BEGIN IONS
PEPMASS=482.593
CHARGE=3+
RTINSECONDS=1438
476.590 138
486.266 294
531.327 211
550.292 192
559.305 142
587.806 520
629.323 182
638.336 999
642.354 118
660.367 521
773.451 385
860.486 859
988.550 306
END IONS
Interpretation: GITGEQSLEDRLK
P(correct): 0.99
Calculated monoisotopic mass: 1444.7522 Da
Share of listed intensity explained: 100%
Backbone bonds with an ion: 8 of 12
Precursor neutral mass: 1444.757 Da
Order taken from the database: G1-I2, D10-K13
Fragment matches:
476.590 p-H2O+++
486.266 y8-NH3++
531.327 y4
550.292 y9-H2O++
559.305 y9++
587.806 y10++
629.323 y11-H2O++
638.336 y11++
642.354 y5-H2O
660.367 y5
773.451 y6
860.486 y7
988.550 y8

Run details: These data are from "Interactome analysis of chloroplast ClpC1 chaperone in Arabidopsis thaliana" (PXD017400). The biological material was derived from Arabidopsis thaliana. The protease here was trypsin. MS/MS acquired on Q Exactive.